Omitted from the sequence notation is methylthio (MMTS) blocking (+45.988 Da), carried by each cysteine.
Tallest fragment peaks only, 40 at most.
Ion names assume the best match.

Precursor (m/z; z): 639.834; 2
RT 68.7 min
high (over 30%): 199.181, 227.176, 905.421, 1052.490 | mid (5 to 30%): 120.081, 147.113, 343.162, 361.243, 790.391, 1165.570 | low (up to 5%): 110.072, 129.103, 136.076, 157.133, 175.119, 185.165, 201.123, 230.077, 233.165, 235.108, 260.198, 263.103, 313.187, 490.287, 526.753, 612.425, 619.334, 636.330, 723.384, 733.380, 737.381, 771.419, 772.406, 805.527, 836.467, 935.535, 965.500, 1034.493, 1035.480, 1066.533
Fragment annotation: y1 = 147.113, y2 = 260.198, y3 = 361.243, y4 = 490.287, y5 = 619.334, y6 = 733.380, y7 = 790.391, y8 = 905.421, y9 = 1052.490, y9++ = 526.753, y10 = 1165.570, b2 = 227.176, y1-H2O = 129.103, y9-H2O = 1034.493, y9-NH3 = 1035.480, a2 = 199.181, int(FD-CO) = 235.108, int(FD) = 263.103, immonium F = 120.081
Suggested sequence: LIFDGNEETLK
ID confidence: firm, 99%
PTMs: none | Theoretical neutral mass: 1277.6503 Da | Share of listed intensity explained: 83% | Cleavages seen: 10 of 10 | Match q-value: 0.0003 | Source protein: Carnitine O-palmitoyltransferase 2, mitochondrial (Cpt2, P18886) | Taxon: Rattus norvegicus | Neutral mass: 1277.653 Da

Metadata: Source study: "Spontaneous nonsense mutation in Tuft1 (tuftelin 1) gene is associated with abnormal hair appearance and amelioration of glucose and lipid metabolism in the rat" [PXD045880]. Organism of origin: Rattus norvegicus. Recorded for this sample: strain: BXH6 recombinant inbred; material: liver; genotype: Tuft1 nonsense mutant. Protein digestion was performed with trypsin. Fragmentation was carried out by HCD, with Orbitrap Exploris 480 as the instrument.